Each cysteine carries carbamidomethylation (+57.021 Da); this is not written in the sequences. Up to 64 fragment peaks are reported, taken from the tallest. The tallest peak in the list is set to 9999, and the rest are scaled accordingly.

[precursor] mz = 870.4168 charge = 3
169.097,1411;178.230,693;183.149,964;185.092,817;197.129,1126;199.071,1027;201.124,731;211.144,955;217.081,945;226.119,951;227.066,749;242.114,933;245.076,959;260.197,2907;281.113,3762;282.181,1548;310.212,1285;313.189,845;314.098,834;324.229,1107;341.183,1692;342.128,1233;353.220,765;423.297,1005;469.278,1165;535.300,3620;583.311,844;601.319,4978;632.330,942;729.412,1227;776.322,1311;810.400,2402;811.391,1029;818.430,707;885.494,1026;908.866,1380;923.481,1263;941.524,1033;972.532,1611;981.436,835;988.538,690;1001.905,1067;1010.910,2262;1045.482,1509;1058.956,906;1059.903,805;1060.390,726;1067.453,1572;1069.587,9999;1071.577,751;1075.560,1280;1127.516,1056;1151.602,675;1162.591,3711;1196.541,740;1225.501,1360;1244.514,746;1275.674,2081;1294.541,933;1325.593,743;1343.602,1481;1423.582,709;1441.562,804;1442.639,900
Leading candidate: VPLLFS(ph)DEEDSEVPSGVKPEDLK
Posterior probability: 70%
Alternative assignments: VPLLFSDEEDS(ph)EVPSGVKPEDLK (30%)
Same sequence; the site is what is uncertain.
Protein: WASH complex subunit 2 (Washc2, Q6PGL7) | Position in protein: 718-740 | Taxon: Mus musculus | Neutral mass: 2608.229 Da
Peak annotations (best match): {"260.197": "y2", "601.319": "y5", "729.412": "y6", "885.494": "y8", "972.532": "y9", "1069.587": "y10", "535.300": "y10²⁺", "197.129": "b2", "310.212": "b3", "423.297": "b4", "981.436": "b8", "1225.501": "b10", "1441.562": "b12", "583.311": "y5-H2O", "1127.516": "b10-H3PO4", "1343.602": "b12-H3PO4", "242.114": "int(PSG)", "324.229": "int(PLL)", "341.183": "int(VPSG)", "342.128": "int(PED)", "469.278": "int(PSGVK)"}

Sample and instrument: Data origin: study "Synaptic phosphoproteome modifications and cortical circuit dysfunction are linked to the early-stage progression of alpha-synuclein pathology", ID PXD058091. The sample was prepared from Mus musculus. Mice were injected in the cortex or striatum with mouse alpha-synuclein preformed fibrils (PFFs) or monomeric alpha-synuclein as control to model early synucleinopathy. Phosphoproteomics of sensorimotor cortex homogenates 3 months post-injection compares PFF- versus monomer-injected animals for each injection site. Recorded for this sample: strain: C57; material: sensorimotor cortex homogenate; treatment: monomeric alpha-synuclein (control); time: 3 months post-injection; extract: phosphopeptide enrichment (PolyMAC). Protease for the digest: trypsin. Tandem mass spectra were obtained on Orbitrap Fusion Lumos by means of HCD fragmentation.